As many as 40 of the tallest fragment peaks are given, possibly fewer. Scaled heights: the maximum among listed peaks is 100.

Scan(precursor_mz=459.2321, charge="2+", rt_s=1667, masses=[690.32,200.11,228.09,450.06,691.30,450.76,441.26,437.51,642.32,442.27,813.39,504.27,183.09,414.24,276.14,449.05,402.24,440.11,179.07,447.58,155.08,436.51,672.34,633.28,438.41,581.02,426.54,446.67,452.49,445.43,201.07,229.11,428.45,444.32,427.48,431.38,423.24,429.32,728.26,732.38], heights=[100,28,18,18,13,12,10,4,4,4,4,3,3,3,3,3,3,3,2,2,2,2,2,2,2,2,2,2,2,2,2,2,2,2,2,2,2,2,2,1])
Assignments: a2 (200.11), b2 (228.09), y2 (276.14), y7(2+) (402.24), b4 (414.24), precursor-H2O(2+) (450.06), y4 (504.27), y5 (633.28), b6 (642.32), y6-H2O (672.34), y6 (690.32), y6 M+1 (691.30)
Proposed peptides: {"NIGEIDEK": "99%"}
Modified residues: none
Calculated monoisotopic mass: 916.4502 Da
Error: -0.6 ppm
Matched intensity: 71%
Bonds covered: 5 of 7
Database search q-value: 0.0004
Protein match: S1 RNA-binding domain-containing protein (CD630_01450, Q18CN4)
Location: 580-587
Observed mass: 916.450 Da
Residues the ladder does not order: I5-D6, E7-K8

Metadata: Sample species: Clostridioides difficile 630. The study establishes 15N metabolic labeling for relative protein quantification in Clostridioides difficile 630Δerm. Cytosolic proteomes of cells grown in complex medium (BHI) and two minimal media (CDMM, CDCM), harvested in late exponential and early stationary phase in biological triplicates, were spiked with a 15N-labelled heavy standard and compared with label-free quantification (NSAF, LFQ). Sample details: strain: 630Δerm; material: cells; extract: cytosolic protein fraction; medium: brain heart infusion (BHI) complex medium; time: early stationary phase; internal standard: 15N-labelled cells grown on 15N-CDCM. Digest: trypsin. Run on LTQ Orbitrap Velos, fragmented with CID. Fragment masses are of low resolution, good to about 0.5 m/z.